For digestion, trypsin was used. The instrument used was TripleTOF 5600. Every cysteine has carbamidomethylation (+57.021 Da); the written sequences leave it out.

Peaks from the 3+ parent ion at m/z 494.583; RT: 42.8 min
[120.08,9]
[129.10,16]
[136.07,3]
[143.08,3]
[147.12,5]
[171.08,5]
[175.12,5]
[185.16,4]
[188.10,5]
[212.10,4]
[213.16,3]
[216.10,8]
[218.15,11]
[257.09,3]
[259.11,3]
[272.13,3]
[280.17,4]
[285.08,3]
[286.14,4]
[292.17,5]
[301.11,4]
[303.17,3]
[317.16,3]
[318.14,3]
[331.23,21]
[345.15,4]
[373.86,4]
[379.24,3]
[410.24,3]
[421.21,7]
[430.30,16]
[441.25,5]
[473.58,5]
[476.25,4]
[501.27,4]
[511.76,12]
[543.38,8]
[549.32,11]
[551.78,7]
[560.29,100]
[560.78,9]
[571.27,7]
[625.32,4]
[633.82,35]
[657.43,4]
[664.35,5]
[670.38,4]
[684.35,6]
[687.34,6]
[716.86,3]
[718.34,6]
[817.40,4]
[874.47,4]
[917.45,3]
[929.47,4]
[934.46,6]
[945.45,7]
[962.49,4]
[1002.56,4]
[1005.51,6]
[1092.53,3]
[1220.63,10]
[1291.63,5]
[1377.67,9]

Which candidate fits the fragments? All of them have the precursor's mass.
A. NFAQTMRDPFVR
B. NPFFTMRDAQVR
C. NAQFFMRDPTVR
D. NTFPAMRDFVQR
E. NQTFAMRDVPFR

Answer D: NTFPAMRDFVQR. Match counts for b and y ions: 3 for A, 3 for B, 3 for C, 10 for D and 2 for E.

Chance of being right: 99%
Labelled peaks:
m/z 175.12: y1
m/z 303.17: y2
m/z 549.32: y4
m/z 664.35: y5
m/z 476.25: y7++
m/z 511.76: y8++
m/z 560.29: y9++
m/z 373.86: y9+++
m/z 633.82: y10++
m/z 684.35: y11++
m/z 216.10: b2
m/z 934.46: y7-NH3
m/z 1005.51: y8-NH3
m/z 551.78: y9-NH3++
m/z 625.32: y10-NH3++
m/z 345.15: b3-H2O
m/z 188.10: a2
m/z 272.13: internal RD
m/z 718.34: internal PAMRDF
m/z 120.08: imm. F